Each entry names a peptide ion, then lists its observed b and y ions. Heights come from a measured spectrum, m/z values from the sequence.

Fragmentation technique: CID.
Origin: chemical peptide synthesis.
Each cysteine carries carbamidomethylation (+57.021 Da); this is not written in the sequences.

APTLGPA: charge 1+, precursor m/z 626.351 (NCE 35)
187.108,11 (y(2))
244.129,11 (y(3))
270.145,12 (b(3))
357.213,13 (y(4))
383.229,39 (b(4))
440.250,100 (b(5))
458.261,12 (y(5))
537.303,8 (b(6))
555.314,13 (y(6))

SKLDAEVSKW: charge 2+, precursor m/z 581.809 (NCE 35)
205.097,30 (y(1))
216.134,52 (b(2))
258.145,1 (b(5)++)
322.666,2 (b(6)++)
329.218,20 (b(3))
333.192,13 (y(2))
372.200,1 (b(7)++)
415.716,4 (b(8)++)
420.224,27 (y(3))
444.245,41 (b(4))
474.245,2 (y(8)++)
479.764,48 (b(9)++)
515.282,25 (b(5))
519.293,29 (y(4))
538.293,19 (y(9)++)
644.325,24 (b(6))
648.335,19 (y(5))
719.372,46 (y(6))
743.393,59 (b(7))
830.425,45 (b(8))
834.399,65 (y(7))
947.483,100 (y(8))
958.520,71 (b(9))

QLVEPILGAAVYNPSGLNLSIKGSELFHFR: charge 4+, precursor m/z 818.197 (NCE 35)
341.218,2 (b(3))
470.261,2 (b(4))
560.799,1 (y(9)++)
602.328,1 (y(16)+++)
606.315,2 (y(4))
617.341,1 (y(10)++)
634.679,21 (y(17)+++)
660.857,1 (y(11)++)
672.694,8 (y(18)+++)
680.398,4 (b(6))
717.399,1 (y(12)++)
719.399,2 (y(5))
727.048,16 (y(19)+++)
760.071,10 (y(20)+++)
774.420,6 (y(13)++)
783.750,11 (y(21)+++)
793.482,7 (b(7))
807.429,4 (y(22)+++)
826.436,2 (y(23)+++)
830.962,1 (y(14)++)
848.441,2 (y(6))
850.503,7 (b(8))
859.473,6 (y(15)++)
864.131,14 (y(24)+++)
901.825,2 (y(25)+++)
902.989,5 (y(16)++)
921.540,4 (b(9))
934.176,75 (y(26)+++)
935.473,8 (y(7))
951.515,100 (y(17)++)
977.191,11 (y(27)+++)
983.534,2 (b(28)+++)
992.495,15 (y(8))
1008.537,56 (y(18)++)
1010.213,14 (y(28)+++)
1032.557,3 (b(29)+++)
1047.908,2 (y(29)+++)
1090.068,68 (y(19)++)
1091.646,47 (b(11))
1120.590,3 (y(9))
1139.644,17 (b(22)++)
1175.121,7 (y(21)++)
1239.150,5 (y(23)++)
1254.709,2 (b(12))
1368.752,1 (b(13))

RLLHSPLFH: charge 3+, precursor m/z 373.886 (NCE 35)
156.077,24 (y(1))
257.145,27 (y(4)++)
260.671,62 (b(4)++)
270.192,4 (b(2))
300.661,32 (y(5)++)
303.145,6 (y(2))
304.187,100 (b(5)++)
352.714,5 (b(6)++)
383.277,21 (b(3))
409.256,17 (b(7)++)
416.229,5 (y(3))
425.732,7 (y(7)++)
482.790,17 (b(8)++)
513.282,55 (y(4))
520.335,24 (b(4))
600.314,17 (y(5))
607.367,7 (b(5))
817.504,1 (b(7))

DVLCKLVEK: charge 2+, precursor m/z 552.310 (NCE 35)
215.103,18 (b(2))
276.155,16 (y(2))
328.187,7 (b(3))
375.224,11 (y(3))
388.720,12 (y(6)++)
414.736,3 (b(7)++)
445.262,100 (y(7)++)
479.257,67 (b(8)++)
488.308,26 (y(4))
494.797,57 (y(8)++)
616.403,19 (y(5))
729.396,11 (b(6))
776.433,42 (y(6))
828.465,19 (b(7))
889.518,33 (y(7))
957.507,29 (b(8))

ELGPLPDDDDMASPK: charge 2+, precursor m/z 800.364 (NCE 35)
331.198,2 (y(3))
510.292,4 (b(5))
533.275,2 (y(5))
545.721,10 (y(10)++)
602.264,1 (y(11)++)
648.302,2 (y(6))
650.790,12 (y(12)++)
679.301,37 (y(13)++)
735.843,1 (y(14)++)
763.329,2 (y(7))
878.356,5 (y(8))
993.383,4 (y(9))
1090.436,100 (y(10))
1203.520,2 (y(11))
1269.530,1 (b(12))
1300.573,2 (y(12))
1356.562,1 (b(13))
1357.594,3 (y(13))

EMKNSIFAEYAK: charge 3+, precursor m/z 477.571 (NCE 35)
291.150,4 (y(5)++)
352.176,17 (b(6)++)
364.684,53 (y(6)++)
381.213,2 (y(3))
425.710,2 (b(7)++)
510.256,6 (y(4))
581.293,16 (y(5))
585.811,3 (y(10)++)
590.260,2 (b(5))
703.344,4 (b(6))
728.361,100 (y(6))

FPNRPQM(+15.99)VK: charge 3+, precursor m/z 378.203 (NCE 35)
245.128,2 (b(2))
444.740,30 (y(7)++)
493.266,100 (y(8)++)

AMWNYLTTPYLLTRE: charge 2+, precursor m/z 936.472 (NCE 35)
304.162,3 (y(2))
389.164,2 (b(3))
405.209,10 (y(3))
503.207,3 (b(4))
518.293,15 (y(4))
603.840,1 (y(10)++)
631.377,13 (y(5))
666.270,15 (b(5))
742.393,1 (y(12)++)
779.354,15 (b(6))
794.441,2 (y(6))
835.433,23 (y(13)++)
862.945,28 (b(14)++)
880.402,14 (b(7))
891.493,100 (y(7))
900.953,2 (y(14)++)
981.450,15 (b(8))
992.541,51 (y(8))
1093.589,52 (y(9))
1206.673,39 (y(10))
1241.566,3 (b(10))
1354.650,5 (b(11))
1369.736,8 (y(11))
1467.734,6 (b(12))
1483.779,5 (y(12))
1568.782,2 (b(13))

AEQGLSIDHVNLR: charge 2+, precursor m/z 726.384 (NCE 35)
288.203,32 (y(2))
329.146,3 (b(3))
386.167,6 (b(4))
402.246,23 (y(3))
477.262,6 (y(8)++)
499.251,10 (b(5))
501.314,19 (y(4))
533.804,6 (y(9)++)
562.315,19 (y(10)++)
582.786,3 (b(11)++)
586.283,6 (b(6))
626.344,32 (y(11)++)
638.373,61 (y(5))
639.328,19 (b(12)++)
690.865,16 (y(12)++)
699.367,19 (b(7))
753.400,68 (y(6))
814.394,6 (b(8))
866.484,35 (y(7))
951.453,13 (b(9))
953.516,100 (y(8))
1050.521,16 (b(10))
1066.600,10 (y(9))
1123.622,26 (y(10))
1164.564,16 (b(11))
1277.648,10 (b(12))

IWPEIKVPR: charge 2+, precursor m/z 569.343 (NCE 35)
272.172,7 (y(2))
300.171,10 (b(2))
371.240,4 (y(3))
419.761,100 (y(7)++)
433.760,1 (b(7)++)
499.335,3 (y(4))
512.801,9 (y(8)++)
526.266,1 (b(4))
612.419,6 (y(5))
639.350,1 (b(5))
741.462,1 (y(6))
838.515,47 (y(7))
866.513,2 (b(7))

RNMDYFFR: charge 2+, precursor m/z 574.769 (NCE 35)
175.119,4 (y(1))
322.187,2 (y(2))
374.177,1 (y(5)++)
402.192,2 (b(3))
469.256,2 (y(3))
517.219,95 (b(4))
632.319,100 (y(4))
680.282,8 (b(5))
747.346,4 (y(5))
827.350,18 (b(6))
878.387,4 (y(6))
974.419,16 (b(7))
992.429,13 (y(7))

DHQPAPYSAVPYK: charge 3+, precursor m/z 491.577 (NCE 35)
239.606,4 (b(4)++)
253.093,2 (b(2))
275.124,27 (b(5)++)
323.651,8 (b(6)++)
332.687,5 (y(6)++)
381.152,8 (b(3))
405.182,18 (b(7)++)
407.229,13 (y(3))
448.698,11 (b(8)++)
462.745,100 (y(8)++)
478.204,10 (b(4))
484.217,7 (b(9)++)
506.297,8 (y(4))
533.751,18 (b(10)++)
549.242,48 (b(5))
577.334,8 (y(5))
664.366,16 (y(6))
809.358,3 (b(7))
827.430,4 (y(7))
924.483,21 (y(8))
967.427,1 (b(9))

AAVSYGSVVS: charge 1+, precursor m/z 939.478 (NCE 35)
448.240,1 (y(5))
492.245,3 (b(5))
549.267,3 (b(6))
611.304,11 (y(6))
636.299,10 (b(7))
698.336,11 (y(7))
735.367,70 (b(8))
797.404,4 (y(8))
834.436,100 (b(9))